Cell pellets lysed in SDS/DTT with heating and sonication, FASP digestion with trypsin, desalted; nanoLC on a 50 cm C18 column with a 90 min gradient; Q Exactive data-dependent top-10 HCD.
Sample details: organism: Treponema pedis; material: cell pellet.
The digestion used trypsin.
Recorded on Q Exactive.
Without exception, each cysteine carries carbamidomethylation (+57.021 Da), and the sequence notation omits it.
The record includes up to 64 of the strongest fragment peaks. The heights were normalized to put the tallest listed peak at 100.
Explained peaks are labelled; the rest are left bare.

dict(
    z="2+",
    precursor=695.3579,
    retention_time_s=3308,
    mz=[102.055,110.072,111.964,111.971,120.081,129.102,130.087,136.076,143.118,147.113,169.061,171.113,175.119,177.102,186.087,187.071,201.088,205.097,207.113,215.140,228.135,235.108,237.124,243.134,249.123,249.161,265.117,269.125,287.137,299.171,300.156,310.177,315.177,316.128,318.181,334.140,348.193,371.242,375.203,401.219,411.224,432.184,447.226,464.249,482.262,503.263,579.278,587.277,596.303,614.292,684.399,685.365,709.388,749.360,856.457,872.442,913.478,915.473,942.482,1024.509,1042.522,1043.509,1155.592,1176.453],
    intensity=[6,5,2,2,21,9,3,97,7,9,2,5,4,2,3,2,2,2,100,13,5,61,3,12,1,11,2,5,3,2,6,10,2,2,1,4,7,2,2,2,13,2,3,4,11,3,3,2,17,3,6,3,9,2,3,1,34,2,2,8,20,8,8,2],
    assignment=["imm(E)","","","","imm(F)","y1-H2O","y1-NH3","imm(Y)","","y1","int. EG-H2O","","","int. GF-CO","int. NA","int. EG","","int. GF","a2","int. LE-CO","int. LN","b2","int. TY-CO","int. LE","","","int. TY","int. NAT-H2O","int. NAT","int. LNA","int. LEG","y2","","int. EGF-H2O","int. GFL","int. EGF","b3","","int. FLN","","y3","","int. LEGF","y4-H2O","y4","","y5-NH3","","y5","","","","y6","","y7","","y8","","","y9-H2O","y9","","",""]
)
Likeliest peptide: AYLEGFLNATYK
How sure: 99%
Modifications: none | Intensity explained: 86% | Bonds covered: 10 of 11 | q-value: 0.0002 | Protein: DUF1565 domain-containing protein (TPE_2561, S6A218) | Residues: 376-387 | Measured neutral mass: 1388.701 Da | Order not fixed by the main ion series: A1-Y2